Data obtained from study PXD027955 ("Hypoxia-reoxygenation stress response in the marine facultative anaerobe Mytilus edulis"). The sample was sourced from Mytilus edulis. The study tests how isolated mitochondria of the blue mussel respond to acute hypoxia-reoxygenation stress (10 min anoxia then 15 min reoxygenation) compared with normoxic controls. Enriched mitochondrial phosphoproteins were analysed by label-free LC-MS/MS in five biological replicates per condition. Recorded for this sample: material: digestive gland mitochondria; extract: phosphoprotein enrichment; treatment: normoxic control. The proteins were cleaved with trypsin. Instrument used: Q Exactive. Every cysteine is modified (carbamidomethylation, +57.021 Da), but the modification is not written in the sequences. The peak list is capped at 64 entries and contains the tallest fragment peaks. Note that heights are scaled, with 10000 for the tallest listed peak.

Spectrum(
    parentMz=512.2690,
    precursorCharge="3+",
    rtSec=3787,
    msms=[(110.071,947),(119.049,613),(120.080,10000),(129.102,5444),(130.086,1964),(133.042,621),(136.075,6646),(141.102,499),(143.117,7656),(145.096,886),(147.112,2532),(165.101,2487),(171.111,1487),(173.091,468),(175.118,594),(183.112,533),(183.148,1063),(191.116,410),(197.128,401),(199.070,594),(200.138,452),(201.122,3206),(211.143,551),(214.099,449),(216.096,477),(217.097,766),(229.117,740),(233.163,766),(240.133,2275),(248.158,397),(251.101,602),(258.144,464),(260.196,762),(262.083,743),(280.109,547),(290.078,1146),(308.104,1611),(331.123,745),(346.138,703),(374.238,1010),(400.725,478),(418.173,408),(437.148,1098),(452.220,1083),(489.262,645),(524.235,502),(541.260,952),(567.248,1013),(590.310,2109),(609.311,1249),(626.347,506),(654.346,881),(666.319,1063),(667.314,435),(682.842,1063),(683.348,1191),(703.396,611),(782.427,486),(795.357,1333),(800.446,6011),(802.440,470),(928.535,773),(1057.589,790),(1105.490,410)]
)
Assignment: AVFCEKPITDNIK
Probability: 99%
Modifications: only the fixed ones | Intensity explained: 66% | Cleavages seen: 11 of 12 | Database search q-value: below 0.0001 | Taxon: Mytilus edulis | Precursor neutral mass: 1533.785 Da | Order not fixed by the main ion series: A1-V2
Ions assigned:
F immonium: 120.080
a2+: 143.117
y7+: 800.446
y1-H2O+: 129.102
y1+: 147.112
int EK-H2O: 240.133
y5+: 590.310
y1-NH3+: 130.086
int FC: 308.104
b2+: 171.111
y10++: 609.311
y11++ M+1: 683.348
int CE: 290.078
int FCE: 437.148
int PI-CO: 183.148
y11++: 682.842
y3+: 374.238
int PITDN: 541.260
int PITDNI: 654.346
y9+: 1057.589
y8+: 928.535
y2+: 260.196
int TDN: 331.123
int CE-CO: 262.083
y4+: 489.262
C(cam) immonium: 133.042
y6+: 703.396
int PI: 211.143
int FC-CO: 280.109
y7-H2O+: 782.427
y7++: 400.725
int EK: 258.144
int CEK: 418.173